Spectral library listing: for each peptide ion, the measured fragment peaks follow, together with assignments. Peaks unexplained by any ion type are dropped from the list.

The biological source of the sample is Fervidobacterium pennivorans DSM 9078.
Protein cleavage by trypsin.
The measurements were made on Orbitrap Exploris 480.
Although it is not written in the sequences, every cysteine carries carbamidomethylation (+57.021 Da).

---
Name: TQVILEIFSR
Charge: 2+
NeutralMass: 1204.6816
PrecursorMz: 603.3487
masses: [120.08, 175.12, 207.11, 212.10, 213.09, 230.11, 235.11, 329.18, 522.30, 651.35, 746.43, 764.43, 877.51, 976.58]
heights: [52, 23, 9, 5, 5, 100, 10, 22, 15, 19, 5, 45, 59, 65]
ion: ["immonium F", "y1", "internal FS-CO", "b2-H2O", "b2-NH3", "b2", "internal FS", "b3", "y4", "y5", "y6-H2O", "y6", "y7", "y8"]
Match confidence: 99%

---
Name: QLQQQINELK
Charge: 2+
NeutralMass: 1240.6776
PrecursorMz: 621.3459
masses: [129.10, 130.09, 147.11, 214.15, 224.14, 225.12, 242.15, 244.09, 257.12, 260.20, 352.20, 353.18, 357.17, 370.21, 371.23, 389.24, 427.74, 480.26, 481.24, 485.23, 486.25, 491.77, 498.27, 503.28, 608.32, 609.30, 612.34, 616.37, 721.40, 727.40, 744.42, 835.44, 854.47, 855.46, 872.48, 964.49, 982.53, 983.52, 1000.54, 1113.62]
heights: [100, 31, 60, 71, 24, 26, 29, 20, 19, 46, 13, 39, 16, 17, 11, 12, 6, 7, 17, 7, 12, 16, 8, 53, 15, 10, 46, 32, 11, 20, 31, 10, 13, 35, 38, 27, 10, 30, 36, 13]
ion: ["y1-H2O", "y1-NH3", "y1", "a2", "b2-H2O", "b2-NH3", "b2", "internal NE", "internal QQ", "y2", "b3-H2O", "b3-NH3", "internal INE", "b3", "y3-H2O", "y3", "y7-H2O++", "b4-H2O", "b4-NH3", "internal QINE", "y4-NH3", "y8-H2O++", "b4", "y4", "b5-H2O", "b5-NH3", "precursor-H2O++", "y5", "b6-H2O", "y6-NH3", "y6", "b7-H2O", "y7-H2O", "y7-NH3", "y7", "b8-H2O", "y8-H2O", "y8-NH3", "y8", "y9"]
Match confidence: 90%
Could also be: QLQQQINEIK, 10%

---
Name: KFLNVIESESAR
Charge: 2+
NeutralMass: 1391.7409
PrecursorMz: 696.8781
masses: [120.08, 175.12, 228.13, 258.16, 259.14, 276.17, 333.19, 361.26, 371.24, 375.20, 389.26, 486.27, 549.26, 585.34, 602.37, 678.30, 688.36, 791.39, 890.46, 987.48, 1004.50, 1117.58, 1264.65]
heights: [32, 24, 8, 9, 8, 17, 12, 5, 15, 6, 17, 17, 26, 9, 11, 43, 10, 100, 47, 9, 85, 100, 58]
ion: ["immonium F", "y1", "internal LN", "b2-H2O", "b2-NH3", "b2", "y3", "a3", "b3-H2O", "internal FLN", "b3", "b4-NH3", "y5", "b5-NH3", "b5", "y6", "precursor-NH3++", "y7", "y8", "y9-NH3", "y9", "y10", "y11"]
Match confidence: 99%

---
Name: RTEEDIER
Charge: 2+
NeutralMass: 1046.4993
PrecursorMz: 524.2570
masses: [157.11, 158.09, 175.12, 287.13, 387.20, 417.25, 515.25, 515.74, 532.27, 614.24, 631.27, 661.32, 744.35, 790.36, 845.40, 856.37, 873.39, 891.41]
heights: [13, 17, 100, 8, 7, 56, 18, 68, 9, 16, 79, 9, 20, 10, 15, 4, 34, 32]
ion: ["y1-H2O", "y1-NH3", "y1", "y2-NH3", "b3", "y3", "precursor-H2O++", "precursor-NH3++", "y4", "b5-NH3", "b5", "y5", "b6", "y6", "a7", "b7-NH3", "b7", "y7"]
Match confidence: 99%